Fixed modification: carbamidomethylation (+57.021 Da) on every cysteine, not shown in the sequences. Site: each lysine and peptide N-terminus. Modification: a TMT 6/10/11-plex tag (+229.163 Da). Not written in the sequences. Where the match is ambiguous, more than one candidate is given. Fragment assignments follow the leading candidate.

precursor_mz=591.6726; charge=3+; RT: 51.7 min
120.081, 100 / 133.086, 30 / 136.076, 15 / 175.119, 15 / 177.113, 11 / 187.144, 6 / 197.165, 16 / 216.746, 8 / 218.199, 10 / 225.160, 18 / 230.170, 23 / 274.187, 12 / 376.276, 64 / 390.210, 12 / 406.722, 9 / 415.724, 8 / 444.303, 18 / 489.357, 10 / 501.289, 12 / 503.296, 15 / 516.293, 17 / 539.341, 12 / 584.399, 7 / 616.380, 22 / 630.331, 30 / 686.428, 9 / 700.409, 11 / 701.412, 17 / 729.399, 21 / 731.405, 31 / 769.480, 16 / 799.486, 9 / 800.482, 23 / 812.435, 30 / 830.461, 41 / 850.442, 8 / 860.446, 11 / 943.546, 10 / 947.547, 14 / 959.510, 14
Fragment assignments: 731.405 y6, 812.435 b6-H2O, 630.331 b4, 230.170 intact tag, 616.380 y5, 729.399 b5, 175.119 y1, 503.296 y4, 390.210 y3, 501.289 b3
Proposed peptides:
1. GVDEVTIVN(deam)ILTNR [99%]
Molecular formula: C74[13C]4H134N19[15N]O26; Calculated monoisotopic mass: 1771.9883 Da; Mass error: +4.3 ppm; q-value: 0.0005; Protein match: Annexin A2 (Anxa2, Q07936); Residues: 50-63; Organism: Rattus norvegicus; Precursor neutral mass: 1771.996 Da; Stretches of unproven order: G1-D3, T6-V8, T12-N13

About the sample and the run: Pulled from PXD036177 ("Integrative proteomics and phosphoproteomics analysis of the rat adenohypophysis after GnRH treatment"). Taxon: Rattus norvegicus. Recorded for this sample: material: adenohypophysis; multiplexed conditions: negative control and GnRH (gonadorelin) treated. The proteins underwent trypsin digestion. Fragmentation by HCD; spectra measured on Q Exactive HF.